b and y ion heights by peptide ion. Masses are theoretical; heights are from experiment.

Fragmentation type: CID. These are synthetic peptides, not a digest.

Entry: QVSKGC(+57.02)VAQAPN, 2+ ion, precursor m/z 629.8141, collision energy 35
<p m="228.134" h="400"/> <b2>
<p m="230.114" h="6499"/> <y2>
<p m="301.151" h="4099"/> <y3>
<p m="315.166" h="200"/> <b3>
<p m="429.209" h="1200"/> <y4>
<p m="443.261" h="600"/> <b4>
<p m="479.742" h="600"/> <b9++>
<p m="500.246" h="3899"/> <y5>
<p m="515.261" h="3401"/> <b10++>
<p m="516.251" h="1400"/> <y10++>
<p m="563.787" h="3000"/> <b11++>
<p m="565.785" h="1600"/> <y11++>
<p m="599.315" h="2500"/> <y6>
<p m="660.313" h="500"/> <b6>
<p m="759.345" h="2300"/> <y7>
<p m="816.367" h="900"/> <y8>
<p m="830.419" h="1200"/> <b8>
<p m="944.462" h="200"/> <y9>
<p m="958.477" h="3899"/> <b9>
<p m="1029.515" h="10000"/> <b10>
<p m="1031.494" h="2000"/> <y10>
<p m="1130.562" h="400"/> <y11>

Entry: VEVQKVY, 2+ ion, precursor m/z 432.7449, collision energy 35
<p m="182.081" h="2600"/> <y1>
<p m="229.118" h="6001"/> <b2>
<p m="281.150" h="300"/> <y2>
<p m="318.689" h="600"/> <y5++>
<p m="328.187" h="1400"/> <b3>
<p m="342.208" h="300"/> <b6++>
<p m="409.245" h="1000"/> <y3>
<p m="456.245" h="400"/> <b4>
<p m="537.303" h="2000"/> <y4>
<p m="584.340" h="600"/> <b5>
<p m="636.372" h="10000"/> <y5>
<p m="683.409" h="4700"/> <b6>
<p m="765.414" h="700"/> <y6>

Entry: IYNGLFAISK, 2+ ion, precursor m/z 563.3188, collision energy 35
<p m="234.145" h="1100"/> <y2>
<p m="277.155" h="2800"/> <b2>
<p m="347.229" h="600"/> <y3>
<p m="391.198" h="900"/> <b3>
<p m="418.266" h="900"/> <y4>
<p m="425.245" h="200"/> <y8++>
<p m="448.219" h="400"/> <b4>
<p m="506.777" h="400"/> <y9++>
<p m="678.419" h="800"/> <y6>
<p m="708.372" h="300"/> <b6>
<p m="735.440" h="2600"/> <y7>
<p m="779.409" h="300"/> <b7>
<p m="849.483" h="10000"/> <y8>
<p m="892.493" h="800"/> <b8>
<p m="979.525" h="200"/> <b9>
<p m="1012.546" h="1000"/> <y9>

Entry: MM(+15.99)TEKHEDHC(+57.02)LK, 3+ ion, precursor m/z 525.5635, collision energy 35
<p m="260.197" h="260"/> <y2>
<p m="279.083" h="1428"/> <b2>
<p m="319.138" h="260"/> <b5++>
<p m="336.660" h="519"/> <y5++>
<p m="380.131" h="519"/> <b3>
<p m="387.667" h="649"/> <b6++>
<p m="401.182" h="519"/> <y6++>
<p m="420.228" h="779"/> <y3>
<p m="452.189" h="1039"/> <b7++>
<p m="469.711" h="2338"/> <y7++>
<p m="509.173" h="1299"/> <b4>
<p m="509.702" h="2856"/> <b8++>
<p m="533.759" h="1039"/> <y8++>
<p m="557.286" h="2338"/> <y4>
<p m="578.232" h="519"/> <b9++>
<p m="598.280" h="1039"/> <y9++>
<p m="637.268" h="909"/> <b5>
<p m="648.804" h="10000"/> <y10++>
<p m="658.247" h="909"/> <b10++>
<p m="672.313" h="1169"/> <y5>
<p m="714.789" h="2986"/> <b11++>
<p m="722.321" h="3118"/> <y11++>
<p m="801.356" h="1169"/> <y6>
<p m="938.415" h="519"/> <y7>
<p m="1018.397" h="130"/> <b8>

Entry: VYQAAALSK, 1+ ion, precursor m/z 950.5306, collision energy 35
<p m="347.229" h="1000"/> <y3>
<p m="391.198" h="2500"/> <b3>
<p m="418.266" h="4800"/> <y4>
<p m="462.235" h="1100"/> <b4>
<p m="489.303" h="3799"/> <y5>
<p m="533.272" h="5298"/> <b5>
<p m="560.340" h="5498"/> <y6>
<p m="604.309" h="10000"/> <b6>
<p m="688.399" h="2600"/> <y7>
<p m="717.393" h="9800"/> <b7>
<p m="804.425" h="3201"/> <b8>
<p m="851.462" h="700"/> <y8>

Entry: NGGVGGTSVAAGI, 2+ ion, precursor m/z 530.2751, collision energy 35
<p m="172.072" h="235"/> <b2>
<p m="189.123" h="3412"/> <y2>
<p m="229.093" h="471"/> <b3>
<p m="260.160" h="2588"/> <y3>
<p m="328.162" h="2823"/> <b4>
<p m="331.198" h="6117"/> <y4>
<p m="385.183" h="1176"/> <b5>
<p m="430.266" h="2823"/> <y5>
<p m="442.204" h="1294"/> <b6>
<p m="517.298" h="3412"/> <y6>
<p m="543.252" h="1059"/> <b7>
<p m="618.346" h="824"/> <y7>
<p m="630.284" h="1412"/> <b8>
<p m="675.367" h="2000"/> <y8>
<p m="729.353" h="10000"/> <b9>
<p m="732.389" h="4822"/> <y9>
<p m="800.390" h="4822"/> <b10>
<p m="831.457" h="471"/> <y10>
<p m="871.427" h="8116"/> <b11>
<p m="888.479" h="235"/> <y11>
<p m="928.448" h="4586"/> <b12>
<p m="945.500" h="235"/> <y12>

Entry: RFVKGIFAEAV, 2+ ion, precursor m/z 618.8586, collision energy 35
<p m="189.123" h="200"/> <y2>
<p m="304.177" h="400"/> <b2>
<p m="318.166" h="400"/> <y3>
<p m="351.227" h="100"/> <b6++>
<p m="389.203" h="700"/> <y4>
<p m="403.245" h="2700"/> <b3>
<p m="424.761" h="300"/> <b7++>
<p m="460.279" h="1000"/> <b8++>
<p m="524.801" h="3999"/> <b9++>
<p m="531.340" h="2600"/> <b4>
<p m="536.271" h="700"/> <y5>
<p m="540.808" h="200"/> <y10++>
<p m="560.319" h="10000"/> <b10++>
<p m="588.362" h="1100"/> <b5>
<p m="649.356" h="200"/> <y6>
<p m="701.446" h="3601"/> <b6>
<p m="706.377" h="200"/> <y7>
<p m="834.472" h="600"/> <y8>
<p m="848.514" h="2300"/> <b7>
<p m="919.551" h="2500"/> <b8>
<p m="933.540" h="100"/> <y9>
<p m="1048.594" h="900"/> <b9>
<p m="1080.609" h="800"/> <y10>

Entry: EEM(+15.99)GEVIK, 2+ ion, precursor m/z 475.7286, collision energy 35
<p m="147.113" h="4236"/> <y1>
<p m="259.092" h="588"/> <b2>
<p m="260.197" h="6118"/> <y2>
<p m="346.686" h="5410"/> <y6++>
<p m="359.265" h="9175"/> <y3>
<p m="406.128" h="235"/> <b3>
<p m="411.207" h="353"/> <y7++>
<p m="463.149" h="235"/> <b4>
<p m="488.308" h="941"/> <y4>
<p m="545.329" h="10000"/> <y5>
<p m="592.192" h="235"/> <b5>
<p m="692.365" h="1765"/> <y6>
<p m="804.344" h="471"/> <b7>

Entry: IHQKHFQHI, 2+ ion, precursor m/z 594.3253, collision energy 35
<p m="251.150" h="2900"/> <b2>
<p m="269.161" h="1200"/> <y2>
<p m="379.209" h="2200"/> <b3>
<p m="397.219" h="900"/> <y3>
<p m="460.248" h="400"/> <b7++>
<p m="507.304" h="800"/> <b4>
<p m="528.778" h="3000"/> <b8++>
<p m="537.783" h="10000"/> <y8++>
<p m="544.288" h="800"/> <y4>
<p m="681.347" h="2500"/> <y5>
<p m="791.431" h="600"/> <b6>
<p m="809.442" h="1500"/> <y6>
<p m="919.490" h="2000"/> <b7>
<p m="937.500" h="2800"/> <y7>

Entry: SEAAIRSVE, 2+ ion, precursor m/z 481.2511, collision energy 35
<p m="148.060" h="1600"/> <y1>
<p m="217.082" h="5000"/> <b2>
<p m="247.129" h="500"/> <y2>
<p m="288.119" h="2800"/> <b3>
<p m="334.161" h="500"/> <y3>
<p m="358.190" h="200"/> <b7++>
<p m="359.156" h="3101"/> <b4>
<p m="373.214" h="1100"/> <y7++>
<p m="407.725" h="4299"/> <b8++>
<p m="437.735" h="300"/> <y8++>
<p m="472.240" h="10000"/> <b5>
<p m="490.262" h="3999"/> <y4>
<p m="603.346" h="4700"/> <y5>
<p m="628.341" h="1300"/> <b6>
<p m="674.383" h="3501"/> <y6>
<p m="715.373" h="800"/> <b7>
<p m="745.420" h="8799"/> <y7>
<p m="814.442" h="7500"/> <b8>

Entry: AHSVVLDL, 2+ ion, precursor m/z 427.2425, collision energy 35
<p m="132.102" h="1801"/> <y1>
<p m="247.129" h="5698"/> <y2>
<p m="296.135" h="200"/> <b3>
<p m="304.182" h="200"/> <b6++>
<p m="360.213" h="1899"/> <y3>
<p m="361.695" h="2600"/> <b7++>
<p m="395.204" h="800"/> <b4>
<p m="459.281" h="400"/> <y4>
<p m="494.272" h="3201"/> <b5>
<p m="607.356" h="7798"/> <b6>
<p m="722.383" h="10000"/> <b7>